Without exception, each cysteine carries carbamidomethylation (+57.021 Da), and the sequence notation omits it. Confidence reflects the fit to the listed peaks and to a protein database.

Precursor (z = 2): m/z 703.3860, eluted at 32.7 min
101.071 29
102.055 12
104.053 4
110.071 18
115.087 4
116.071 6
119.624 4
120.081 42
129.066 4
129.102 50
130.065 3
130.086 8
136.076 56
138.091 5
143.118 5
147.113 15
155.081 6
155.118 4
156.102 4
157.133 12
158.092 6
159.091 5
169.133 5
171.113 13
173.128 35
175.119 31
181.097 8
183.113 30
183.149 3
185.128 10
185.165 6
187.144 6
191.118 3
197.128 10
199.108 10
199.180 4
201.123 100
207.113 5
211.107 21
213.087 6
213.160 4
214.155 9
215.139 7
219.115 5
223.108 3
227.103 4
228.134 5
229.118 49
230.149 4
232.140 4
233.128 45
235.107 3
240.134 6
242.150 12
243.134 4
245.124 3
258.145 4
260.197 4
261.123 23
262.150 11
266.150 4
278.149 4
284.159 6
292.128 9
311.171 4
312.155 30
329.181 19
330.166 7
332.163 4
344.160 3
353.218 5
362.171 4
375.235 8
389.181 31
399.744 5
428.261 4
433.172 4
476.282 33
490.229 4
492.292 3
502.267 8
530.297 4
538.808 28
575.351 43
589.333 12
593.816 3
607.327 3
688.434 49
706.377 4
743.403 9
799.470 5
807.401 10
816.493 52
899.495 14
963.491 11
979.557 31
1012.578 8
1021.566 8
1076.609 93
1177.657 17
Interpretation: EVTPYQLVTLSR
How sure: near certain
Formula: C63H104N16O20 | Intensity explained: 67% | Bond coverage: 10 of 11 | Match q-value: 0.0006 | Protein's organism: Coprothermobacter proteolyticus | Residues the ladder does not order: E1-V2
Assignments: 101.071 = immonium Q; 102.055 = a(1); 136.076 = immonium Y; 158.092 = y(1)-NH3; 171.113 = internal-TP-CO; 175.119 = y(1); 181.097 = internal-TP-H2O; 185.165 = internal-LV-CO; 187.144 = internal-TL-CO; 197.128 = internal-TL-H2O; 199.108 = internal-TP; 201.123 = a(2); 211.107 = b(2)-H2O; 213.160 = internal-LV; 214.155 = internal-QL-CO; 215.139 = internal-TL; 229.118 = b(2); 233.128 = internal-PY-CO; 242.150 = internal-QL; 245.124 = y(2)-NH3; 261.123 = internal-PY; 262.150 = y(2); 292.128 = internal-YQ; 312.155 = b(3)-H2O; 330.166 = b(3); 344.160 = internal-TPY-H2O; 362.171 = internal-TPY; 375.235 = y(3); 389.181 = internal-PYQ; 399.744 = y(7)-H2O(2+); 476.282 = y(4); 490.229 = internal-TPYQ; 502.267 = internal-PYQL; 530.297 = y(9)-NH3(2+); 538.808 = y(9)(2+); 575.351 = y(5); 589.333 = y(10)(2+); 688.434 = y(6); 799.470 = y(7)-NH3; 816.493 = y(7); 979.557 = y(8); 1076.609 = y(9); 1177.657 = y(10)

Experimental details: Experimental condition: organism: SEM1b microbial consortium (Ruminiclostridium thermocellum, Coprothermobacter proteolyticus, Methanothermobacter thermautotrophicus and others); material: cells from culture; medium: spruce cellulose medium; time: 13 h. Proteolysis: trypsin. Setup: Q Exactive, HCD.